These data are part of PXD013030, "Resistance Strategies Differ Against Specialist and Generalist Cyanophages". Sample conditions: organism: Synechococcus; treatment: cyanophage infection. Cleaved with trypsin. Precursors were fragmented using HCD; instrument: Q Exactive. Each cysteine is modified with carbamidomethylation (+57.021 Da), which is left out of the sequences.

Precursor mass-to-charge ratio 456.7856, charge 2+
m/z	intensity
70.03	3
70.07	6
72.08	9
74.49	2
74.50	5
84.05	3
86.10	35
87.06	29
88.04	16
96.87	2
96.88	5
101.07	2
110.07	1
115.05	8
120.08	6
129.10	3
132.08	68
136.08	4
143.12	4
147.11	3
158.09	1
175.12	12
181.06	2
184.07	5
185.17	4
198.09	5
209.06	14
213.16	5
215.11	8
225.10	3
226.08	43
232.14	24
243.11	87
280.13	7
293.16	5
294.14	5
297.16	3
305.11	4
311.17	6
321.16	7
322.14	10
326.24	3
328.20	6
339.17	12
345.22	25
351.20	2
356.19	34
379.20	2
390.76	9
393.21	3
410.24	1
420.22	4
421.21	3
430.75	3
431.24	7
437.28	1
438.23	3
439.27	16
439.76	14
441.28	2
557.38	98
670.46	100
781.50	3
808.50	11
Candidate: NQLVLIGR
ID confidence: 99%
Other contenders: none found
Mods: none | Calculated monoisotopic mass: 911.5553 Da | Matched intensity: 66% | Bond coverage: 5 of 7 | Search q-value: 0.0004 | Residues whose order the peaks leave open: N1-Q2, V4-L5
Peak labels: immonium V 72.08, immonium Q-NH3 84.05, immonium L/I 86.10, a1 87.06, immonium Q 101.07, y1-NH3 158.09, y1 175.12, int. LV-CO 185.17, int. LV 213.16, a2 215.11, b2-H2O 225.10, b2-NH3 226.08, y2 232.14, b2 243.11, int. LVL 326.24, a3 328.20, b3-NH3 339.17, y3 345.22, b3 356.19, b4-NH3 438.23, y4-NH3 441.28, y5 557.38, y6 670.46, y7-NH3 781.50